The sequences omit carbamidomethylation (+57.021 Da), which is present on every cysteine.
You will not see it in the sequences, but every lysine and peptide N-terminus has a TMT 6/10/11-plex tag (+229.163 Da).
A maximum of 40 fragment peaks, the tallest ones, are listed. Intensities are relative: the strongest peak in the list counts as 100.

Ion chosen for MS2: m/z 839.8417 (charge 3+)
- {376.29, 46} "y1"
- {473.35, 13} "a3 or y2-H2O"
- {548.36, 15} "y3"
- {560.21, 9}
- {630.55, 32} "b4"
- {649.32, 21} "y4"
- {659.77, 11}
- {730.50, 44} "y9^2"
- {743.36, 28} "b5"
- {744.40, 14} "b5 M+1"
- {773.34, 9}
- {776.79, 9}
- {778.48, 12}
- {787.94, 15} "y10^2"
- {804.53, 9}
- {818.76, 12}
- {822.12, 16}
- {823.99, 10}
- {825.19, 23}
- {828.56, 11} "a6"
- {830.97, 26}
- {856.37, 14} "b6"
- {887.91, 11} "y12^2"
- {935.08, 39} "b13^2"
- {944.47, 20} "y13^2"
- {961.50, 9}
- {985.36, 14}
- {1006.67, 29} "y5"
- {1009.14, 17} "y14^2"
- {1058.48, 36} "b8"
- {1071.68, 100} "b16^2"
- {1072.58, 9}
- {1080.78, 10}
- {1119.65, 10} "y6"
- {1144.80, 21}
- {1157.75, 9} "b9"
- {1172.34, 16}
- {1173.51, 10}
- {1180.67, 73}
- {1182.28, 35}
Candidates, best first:
- GTIEILSDVQLIKTGDK	0.99
Modifications: only the fixed ones | Formula: C104[13C]12H200N23[15N]3O34 | Precursor error: -0.0 ppm | Intensity explained: 60% | Cleavages seen: 12 of 16 | Taxon: Mus musculus | Neutral mass: 2516.503 Da | Residues the ladder does not order: G1-I3, Q10-L11, G15-D16

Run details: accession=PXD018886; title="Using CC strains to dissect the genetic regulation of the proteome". The sample analysed here came from Mus musculus. Sample conditions: material: liver; strain: Collaborative Cross inbred strains (mixed); mixed: 10 Collaborative Cross mice of both sexes plus pooled reference channel. The enzyme used for digestion was trypsin. MS2 spectra: CID, acquired on Orbitrap Fusion Lumos. Fragment masses are of low resolution, good to about 0.5 m/z.